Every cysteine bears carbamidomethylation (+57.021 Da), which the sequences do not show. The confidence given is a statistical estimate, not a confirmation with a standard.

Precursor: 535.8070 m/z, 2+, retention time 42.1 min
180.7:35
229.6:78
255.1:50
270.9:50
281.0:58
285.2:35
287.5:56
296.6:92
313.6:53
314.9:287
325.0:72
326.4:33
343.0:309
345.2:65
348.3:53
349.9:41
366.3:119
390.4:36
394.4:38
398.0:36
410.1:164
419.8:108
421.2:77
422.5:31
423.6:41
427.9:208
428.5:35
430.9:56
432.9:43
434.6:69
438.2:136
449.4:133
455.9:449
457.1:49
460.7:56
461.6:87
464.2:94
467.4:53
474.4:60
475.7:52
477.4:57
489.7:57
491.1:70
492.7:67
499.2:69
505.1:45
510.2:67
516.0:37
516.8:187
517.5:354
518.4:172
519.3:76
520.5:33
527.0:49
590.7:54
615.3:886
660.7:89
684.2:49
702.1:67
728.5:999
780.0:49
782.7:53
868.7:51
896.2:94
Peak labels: 615.3 y5; 728.5 y6 +L; 343.0 b4; 455.9 b5 +L; 684.2 b7 +PM; 896.2 b9 +VI; 325.0 b4-H2O; 438.2 b5-H2O; 314.9 a4
Peptide: N[+0.9840]GGILPMVIR
Confidence: 98%
Elemental formula: C47H83N13O13S
Precursor error: +3.8 ppm
Matched intensity: 45%
Bonds covered: 4 of 9
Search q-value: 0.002
Taxon: Trichococcus patagoniensis
Observed mass: 1069.599 Da

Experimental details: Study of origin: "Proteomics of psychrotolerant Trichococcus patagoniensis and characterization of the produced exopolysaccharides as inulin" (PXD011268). The sample is from Trichococcus patagoniensis. The sample: strain: DSM 18806T; material: cells; treatment: growth at 30 °C; extract: French press lysate, in-gel tryptic digest; fraction: gel slice d. Proteins were cut into peptides with trypsin. Spectra were acquired by CID fragmentation; the instrument was LTQ Orbitrap. Fragment masses are of low resolution, good to about 0.5 m/z.